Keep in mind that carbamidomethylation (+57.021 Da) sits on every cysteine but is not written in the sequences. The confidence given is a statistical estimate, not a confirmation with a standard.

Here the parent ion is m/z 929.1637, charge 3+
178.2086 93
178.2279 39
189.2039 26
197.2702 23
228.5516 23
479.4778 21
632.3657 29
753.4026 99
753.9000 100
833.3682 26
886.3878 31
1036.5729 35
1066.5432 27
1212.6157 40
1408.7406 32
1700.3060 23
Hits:
1) LPQTPLDTGIPFPPVFSTSSAGVK(+114.04)SK (very low, 35%)
2) LPQTPLDTGIPFPPVFSTSSAGVKSK(+114.04) (very low, 25%)
Measured neutral mass: 2784.469 Da
Annotation (top candidate): y5+ (632.3657) | y11+ (1212.6157) | y13+ (1408.7406) | y14++ (753.4026) | b10+ (1036.5729) | y14++ M+1 (753.9000)

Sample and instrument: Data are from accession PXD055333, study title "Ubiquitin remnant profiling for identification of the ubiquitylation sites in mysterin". The analysed material came from Homo sapiens. Proteins were subjected to digestion with trypsin. Spectra were acquired by HCD fragmentation; the instrument was Orbitrap Fusion Lumos.